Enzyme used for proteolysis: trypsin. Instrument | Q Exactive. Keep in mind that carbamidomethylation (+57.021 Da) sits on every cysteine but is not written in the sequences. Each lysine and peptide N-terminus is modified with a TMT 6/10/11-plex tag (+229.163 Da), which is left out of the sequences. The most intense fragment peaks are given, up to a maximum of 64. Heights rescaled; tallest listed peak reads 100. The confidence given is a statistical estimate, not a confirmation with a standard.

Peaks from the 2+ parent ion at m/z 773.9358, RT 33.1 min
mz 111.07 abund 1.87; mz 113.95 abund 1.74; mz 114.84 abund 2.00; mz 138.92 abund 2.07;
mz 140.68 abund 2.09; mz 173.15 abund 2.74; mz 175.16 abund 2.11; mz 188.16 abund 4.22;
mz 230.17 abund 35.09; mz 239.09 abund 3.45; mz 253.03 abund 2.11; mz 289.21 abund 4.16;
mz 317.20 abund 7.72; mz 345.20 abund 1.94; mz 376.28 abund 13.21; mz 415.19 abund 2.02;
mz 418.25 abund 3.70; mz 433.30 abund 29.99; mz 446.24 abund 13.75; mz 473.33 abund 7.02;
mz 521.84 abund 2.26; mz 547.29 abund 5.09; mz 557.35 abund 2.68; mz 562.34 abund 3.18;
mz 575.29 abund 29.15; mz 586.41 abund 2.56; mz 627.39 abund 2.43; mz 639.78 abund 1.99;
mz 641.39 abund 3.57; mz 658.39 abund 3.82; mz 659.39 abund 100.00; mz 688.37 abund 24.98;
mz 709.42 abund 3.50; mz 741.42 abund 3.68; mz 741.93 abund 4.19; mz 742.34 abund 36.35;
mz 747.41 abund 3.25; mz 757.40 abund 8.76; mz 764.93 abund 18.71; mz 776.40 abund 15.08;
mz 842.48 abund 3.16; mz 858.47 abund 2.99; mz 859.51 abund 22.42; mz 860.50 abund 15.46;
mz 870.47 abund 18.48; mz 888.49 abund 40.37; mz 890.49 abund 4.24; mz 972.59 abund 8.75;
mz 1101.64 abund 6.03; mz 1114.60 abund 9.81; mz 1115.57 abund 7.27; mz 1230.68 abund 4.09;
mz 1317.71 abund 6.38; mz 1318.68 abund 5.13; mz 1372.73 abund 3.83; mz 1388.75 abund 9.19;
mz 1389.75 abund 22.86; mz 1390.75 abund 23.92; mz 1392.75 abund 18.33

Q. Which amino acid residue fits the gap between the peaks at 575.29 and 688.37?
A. The difference is 113.08, which corresponds to leucine or isoleucine (L/I), residue mass 113.08.

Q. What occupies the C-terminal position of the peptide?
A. Lysine [K].

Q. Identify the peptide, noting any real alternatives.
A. SEELSLPEGK (99%)

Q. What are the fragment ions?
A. 659.39 -> y4+ | 888.49 -> b6+ | 230.17 -> tag ion | 433.30 -> y2+ | 575.29 -> b3+ | 688.37 -> b4+ | 859.51 -> y6+ | 764.93 -> precursor-H2O++ | 870.47 -> b6-H2O+ | 860.50 -> a6+ | 446.24 -> b2+ | 376.28 -> y1+ | 757.40 -> b5-H2O+ | 972.59 -> y7+ | 317.20 -> b1+ | 1101.64 -> y8+ | 547.29 -> a3+ | 289.21 -> a1+ | 1230.68 -> y9+ | 418.25 -> a2+ | 641.39 -> y4-H2O+ | 562.34 -> y3+ | 842.48 -> y6-NH3+